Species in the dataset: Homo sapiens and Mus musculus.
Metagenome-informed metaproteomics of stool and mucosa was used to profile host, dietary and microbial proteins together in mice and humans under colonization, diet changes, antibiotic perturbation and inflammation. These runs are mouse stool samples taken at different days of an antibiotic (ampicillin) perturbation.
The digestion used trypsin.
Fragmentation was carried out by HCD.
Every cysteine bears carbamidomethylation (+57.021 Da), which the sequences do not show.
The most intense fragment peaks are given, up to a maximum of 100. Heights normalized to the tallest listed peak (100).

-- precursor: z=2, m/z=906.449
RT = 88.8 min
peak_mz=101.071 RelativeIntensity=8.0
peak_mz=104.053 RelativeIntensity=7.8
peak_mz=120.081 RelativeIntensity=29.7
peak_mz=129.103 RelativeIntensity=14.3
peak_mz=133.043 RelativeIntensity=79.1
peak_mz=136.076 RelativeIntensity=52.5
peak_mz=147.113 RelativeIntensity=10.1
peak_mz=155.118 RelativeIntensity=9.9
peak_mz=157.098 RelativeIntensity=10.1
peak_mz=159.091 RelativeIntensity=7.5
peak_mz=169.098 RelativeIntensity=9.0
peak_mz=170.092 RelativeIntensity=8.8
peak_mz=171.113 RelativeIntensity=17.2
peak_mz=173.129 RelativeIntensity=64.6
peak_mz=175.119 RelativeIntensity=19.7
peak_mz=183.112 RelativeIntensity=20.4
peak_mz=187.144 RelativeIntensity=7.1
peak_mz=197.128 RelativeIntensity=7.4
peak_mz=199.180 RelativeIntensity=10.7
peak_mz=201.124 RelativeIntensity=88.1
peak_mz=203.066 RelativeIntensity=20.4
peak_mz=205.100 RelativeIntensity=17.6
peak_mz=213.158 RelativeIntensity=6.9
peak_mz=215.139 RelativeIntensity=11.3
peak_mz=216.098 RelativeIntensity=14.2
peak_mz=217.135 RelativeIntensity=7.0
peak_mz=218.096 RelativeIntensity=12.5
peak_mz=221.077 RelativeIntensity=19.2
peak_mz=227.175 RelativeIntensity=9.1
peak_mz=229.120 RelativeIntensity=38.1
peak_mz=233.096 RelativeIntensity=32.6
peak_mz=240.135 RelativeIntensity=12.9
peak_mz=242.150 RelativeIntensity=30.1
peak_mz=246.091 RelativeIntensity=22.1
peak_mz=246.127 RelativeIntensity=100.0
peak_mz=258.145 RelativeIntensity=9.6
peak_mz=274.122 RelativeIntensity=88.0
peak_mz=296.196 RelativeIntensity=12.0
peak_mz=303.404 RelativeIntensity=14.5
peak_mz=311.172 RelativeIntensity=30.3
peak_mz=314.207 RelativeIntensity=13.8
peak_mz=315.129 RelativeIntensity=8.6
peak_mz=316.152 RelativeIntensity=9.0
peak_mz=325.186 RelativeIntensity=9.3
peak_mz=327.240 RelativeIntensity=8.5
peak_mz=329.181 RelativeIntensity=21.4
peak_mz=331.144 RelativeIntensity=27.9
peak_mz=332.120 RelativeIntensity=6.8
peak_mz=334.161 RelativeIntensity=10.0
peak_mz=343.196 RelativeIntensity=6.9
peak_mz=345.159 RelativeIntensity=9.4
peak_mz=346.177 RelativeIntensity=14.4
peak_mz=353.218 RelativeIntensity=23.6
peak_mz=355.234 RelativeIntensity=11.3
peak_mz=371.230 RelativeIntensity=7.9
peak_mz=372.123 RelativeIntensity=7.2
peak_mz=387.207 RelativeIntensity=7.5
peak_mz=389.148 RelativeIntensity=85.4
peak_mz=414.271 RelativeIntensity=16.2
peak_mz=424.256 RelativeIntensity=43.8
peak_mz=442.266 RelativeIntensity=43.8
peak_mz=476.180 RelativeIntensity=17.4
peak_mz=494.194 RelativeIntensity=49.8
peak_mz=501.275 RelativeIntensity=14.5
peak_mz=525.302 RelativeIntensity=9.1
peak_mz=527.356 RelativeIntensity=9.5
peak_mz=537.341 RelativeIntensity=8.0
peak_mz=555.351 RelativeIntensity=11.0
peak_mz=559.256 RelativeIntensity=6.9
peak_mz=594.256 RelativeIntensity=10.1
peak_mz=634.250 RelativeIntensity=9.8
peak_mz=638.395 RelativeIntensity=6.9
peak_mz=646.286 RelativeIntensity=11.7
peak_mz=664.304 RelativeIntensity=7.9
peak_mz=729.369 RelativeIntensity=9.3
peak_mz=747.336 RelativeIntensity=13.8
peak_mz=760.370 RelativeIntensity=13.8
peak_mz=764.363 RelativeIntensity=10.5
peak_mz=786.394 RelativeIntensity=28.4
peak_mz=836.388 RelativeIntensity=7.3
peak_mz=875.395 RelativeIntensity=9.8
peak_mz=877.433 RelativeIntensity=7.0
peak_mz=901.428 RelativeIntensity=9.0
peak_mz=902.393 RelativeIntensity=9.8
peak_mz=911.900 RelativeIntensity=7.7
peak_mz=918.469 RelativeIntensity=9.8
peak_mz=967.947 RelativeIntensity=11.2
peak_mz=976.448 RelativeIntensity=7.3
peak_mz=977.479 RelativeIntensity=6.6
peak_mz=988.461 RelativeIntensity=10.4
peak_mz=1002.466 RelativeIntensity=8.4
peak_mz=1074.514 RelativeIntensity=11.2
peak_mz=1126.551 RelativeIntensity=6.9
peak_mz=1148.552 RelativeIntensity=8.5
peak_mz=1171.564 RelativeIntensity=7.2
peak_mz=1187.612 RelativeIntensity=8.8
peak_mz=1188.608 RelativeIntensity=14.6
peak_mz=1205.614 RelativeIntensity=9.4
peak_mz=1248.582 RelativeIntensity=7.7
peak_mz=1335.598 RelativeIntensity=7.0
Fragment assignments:
mz,ion
221.077,y2
334.161,y3
494.194,y4
664.304,y6
201.124,b2
314.207,b3
371.230,b4
442.266,b5
555.351,b6
1205.614,b12
203.066,y2-H2O
316.152,y3-H2O
476.180,y4-H2O
646.286,y6-H2O
183.112,b2-H2O
296.196,b3-H2O
353.218,b4-H2O
424.256,b5-H2O
537.341,b6-H2O
638.395,b7-H2O
1187.612,b12-H2O
1188.608,b12-NH3
173.129,a2
414.271,a5
527.356,a6
242.150,internal-IGA
311.172,internal-ITN-H2O
329.181,internal-ITN
331.144,internal-GIC
343.196,internal-GAIT
355.234,internal-IIGA
387.207,internal-ICL
389.148,internal-CLD
133.043,immonium C(cam)
136.076,immonium Y
First choice: SIIGAITNTNYGICLDS
Estimated probability: 99%
Also possible: none in contention
Formula: C77H126N20O28S
Calculated mass: 1810.8771 Da
Matched intensity: 50%
Bond coverage: 10 of 16
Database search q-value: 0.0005
Protein match: Colipase (Clps, Q9CQC2)
Neutral mass: 1810.883 Da
Order not shown by the fragments: S1-I2, T7-Y11, D16-S17